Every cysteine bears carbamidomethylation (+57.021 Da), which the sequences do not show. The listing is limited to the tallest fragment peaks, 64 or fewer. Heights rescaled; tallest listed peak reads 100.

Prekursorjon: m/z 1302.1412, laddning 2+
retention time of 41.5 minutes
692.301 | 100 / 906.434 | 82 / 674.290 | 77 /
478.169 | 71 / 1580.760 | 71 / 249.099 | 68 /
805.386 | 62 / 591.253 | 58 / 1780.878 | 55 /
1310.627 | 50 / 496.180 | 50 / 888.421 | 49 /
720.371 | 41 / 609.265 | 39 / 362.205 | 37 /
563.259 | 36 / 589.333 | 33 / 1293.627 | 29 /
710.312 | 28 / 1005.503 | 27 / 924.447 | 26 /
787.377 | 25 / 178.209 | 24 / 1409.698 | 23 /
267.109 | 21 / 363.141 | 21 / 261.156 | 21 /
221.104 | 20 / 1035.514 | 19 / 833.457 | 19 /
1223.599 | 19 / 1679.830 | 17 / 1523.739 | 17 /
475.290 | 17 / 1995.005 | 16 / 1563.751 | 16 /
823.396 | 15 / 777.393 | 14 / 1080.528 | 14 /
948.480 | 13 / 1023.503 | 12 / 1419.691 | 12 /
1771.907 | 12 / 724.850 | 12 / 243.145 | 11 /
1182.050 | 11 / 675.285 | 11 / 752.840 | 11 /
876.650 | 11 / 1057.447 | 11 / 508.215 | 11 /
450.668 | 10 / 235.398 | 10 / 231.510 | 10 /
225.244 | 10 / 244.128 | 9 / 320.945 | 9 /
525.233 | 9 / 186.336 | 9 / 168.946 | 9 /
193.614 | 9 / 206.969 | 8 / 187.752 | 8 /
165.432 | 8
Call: (ac)-SHNDLTITVGNVSSTSDIMNLTNK - probable, 90%
Chemical formula: C107H179N31O42S
Share of listed intensity explained: 70%
Cleavages seen: 19 of 23
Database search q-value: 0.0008
Organism: Flavobacterium johnsoniae
Residues whose order the peaks leave open: S1-H2, N3-D4, S14-T15, N23-K24
Explained peaks:
243.145: y2-H2O
244.128: y2-NH3
249.099: b2-H2O
261.156: y2
267.109: b2
362.205: y3
363.141: b3-H2O
475.290: y4
478.169: b4-H2O
496.180: b4
589.333: y5
591.253: b5-H2O
609.265: b5
692.301: b6-H2O
710.312: b6
720.371: y6
805.386: b7-H2O
823.396: b7
833.457: y7
906.434: b8-H2O
924.447: b8
948.480: y8
1005.503: b9-H2O
1023.503: b9
1035.514: y9
1080.528: b10
1223.599: y11
1310.627: y12
1409.698: y13
1523.739: y14
1580.760: y15
1679.830: y16
1780.878: y17
1995.005: y19

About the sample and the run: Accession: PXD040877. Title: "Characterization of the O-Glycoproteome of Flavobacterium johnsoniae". Organism: Flavobacterium johnsoniae UW101. Experimental condition: strain: UW101; extract: SDS-PAGE gel bands, trypsin digest. Digested with trypsin. What were the spectra measured on? Orbitrap Fusion Lumos.